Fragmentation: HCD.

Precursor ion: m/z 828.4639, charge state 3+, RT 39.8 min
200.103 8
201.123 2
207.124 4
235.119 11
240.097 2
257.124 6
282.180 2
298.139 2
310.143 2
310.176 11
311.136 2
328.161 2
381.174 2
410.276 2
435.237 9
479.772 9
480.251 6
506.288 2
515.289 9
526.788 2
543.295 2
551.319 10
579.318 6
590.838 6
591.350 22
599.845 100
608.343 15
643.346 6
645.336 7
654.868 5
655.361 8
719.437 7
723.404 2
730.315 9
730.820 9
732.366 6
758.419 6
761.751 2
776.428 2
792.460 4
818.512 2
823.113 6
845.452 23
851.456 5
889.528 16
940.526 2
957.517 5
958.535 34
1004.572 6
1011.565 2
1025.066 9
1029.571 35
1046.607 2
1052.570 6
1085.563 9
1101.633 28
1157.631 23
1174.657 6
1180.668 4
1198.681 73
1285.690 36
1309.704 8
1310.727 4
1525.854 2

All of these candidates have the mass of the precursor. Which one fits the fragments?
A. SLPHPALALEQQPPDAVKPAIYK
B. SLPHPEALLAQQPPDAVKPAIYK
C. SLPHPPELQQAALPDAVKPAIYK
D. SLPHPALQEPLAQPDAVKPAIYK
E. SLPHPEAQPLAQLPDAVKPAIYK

Answer: B
How many b and y ions does each candidate match? 18 for A, 21 for B, 11 for C, 11 for D and 12 for E.

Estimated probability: 0.99
Fragment matches:
y2	310.176
y5	591.350
y7	818.512
y9	1004.572
y10	1101.633
y10^2+	551.319
y11	1198.681
y11^2+	599.845
y19^2+	1025.066
y21^3+	761.751
b2	201.123
b4	435.237
b7	732.366
b8	845.452
b9	958.535
b9^2+	479.772
b10	1029.571
b10^2+	515.289
b11	1157.631
b11^2+	579.318
b12	1285.690
b12^2+	643.346
y11-18	1180.668
y11-18^2+	590.838
y12-17	1309.704
y12-18^2+	654.868
y12-17^2+	655.361
b9-18	940.526
b10-18	1011.565
b10-18^2+	506.288
internal AQ	200.103
internal PH-28	207.124
internal PH	235.119
internal QQ	257.124
internal PAI	282.180
internal PEA	298.139
internal AQQ	328.161
internal PPDA	381.174
internal KPAI	410.276
internal PPDAVK	608.343
internal PHPEAL	645.336